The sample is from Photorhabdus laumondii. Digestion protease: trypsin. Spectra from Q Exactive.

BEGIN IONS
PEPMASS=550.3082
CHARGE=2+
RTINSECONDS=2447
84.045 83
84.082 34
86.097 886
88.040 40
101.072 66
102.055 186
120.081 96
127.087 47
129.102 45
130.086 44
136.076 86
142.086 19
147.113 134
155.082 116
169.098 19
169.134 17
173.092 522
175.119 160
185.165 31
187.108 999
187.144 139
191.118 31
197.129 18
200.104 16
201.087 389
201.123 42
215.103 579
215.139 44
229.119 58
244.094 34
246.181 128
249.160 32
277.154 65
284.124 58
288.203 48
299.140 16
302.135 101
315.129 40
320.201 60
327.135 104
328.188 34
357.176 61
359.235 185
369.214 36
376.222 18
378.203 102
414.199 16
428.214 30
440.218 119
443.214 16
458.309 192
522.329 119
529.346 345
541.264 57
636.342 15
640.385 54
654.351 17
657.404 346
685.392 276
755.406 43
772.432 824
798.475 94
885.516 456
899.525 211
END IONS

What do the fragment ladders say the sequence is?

The neutral mass calculated from the precursor m/z 550.3082 and charge 2+ is 1098.602 Da.

y series (read from the C-terminus; start 19.018, water plus a proton):
y1 175.119: +156.101 = R
y2 288.203: +113.084 = L/I
y4 458.309: +170.106 = a gap that could be A + V, or G + L/I
y5 529.346: +71.037 = A
y6 657.404: +128.058 = Q
y7 772.432: +115.028 = D
y8 885.516: +113.084 = L/I
Between the last y ion and the whole peptide (MH+): 214.09 = a gap that could be D + V

Reading the b ions from the N-terminus, with a proton (1.007) as the start:
b2 215.103: +214.096 = a gap that could be D + V
b3 328.188: +113.085 = L/I
b4 443.214: +115.026 = D

These singly charged ions give only part of the sequence: {214.096}LDQA{170.106}LR. Leu and Ile weigh the same, so both are written L.

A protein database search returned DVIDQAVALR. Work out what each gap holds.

Gap 214.096 -> DV (214.095)
Gap 170.106 -> VA (170.106)
Peptide mass: 1098.603 Da (calculated).

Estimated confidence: 0.99
Fragment matches: 84.045 is immonium Q-NH3, 86.097 is immonium L/I, 88.040 is a1, 101.072 is immonium Q, 175.119 is y1, 187.108 is a2, 200.104 is int(QA), 201.123 is int(ID-CO), 215.103 is b2, 229.119 is int(ID), 244.094 is int(DQ), 288.203 is y2, 315.129 is int(DQA), 328.188 is b3, 357.176 is int(IDQ), 378.203 is y7-NH3++, 414.199 is int(DQAV), 428.214 is int(IDQA), 443.214 is b4, 458.309 is y4, 529.346 is y5, 640.385 is y6-NH3, 657.404 is y6, 755.406 is y7-NH3, 772.432 is y7, 885.516 is y8
Likely interfering peptide: AETLYYIVK (2+, m/z 550.31): 147.113 is y1, 201.087 is b2, 246.181 is y2, 302.135 is b3, 522.329 is y4, 685.392 is y5, 798.475 is y6, 899.525 is y7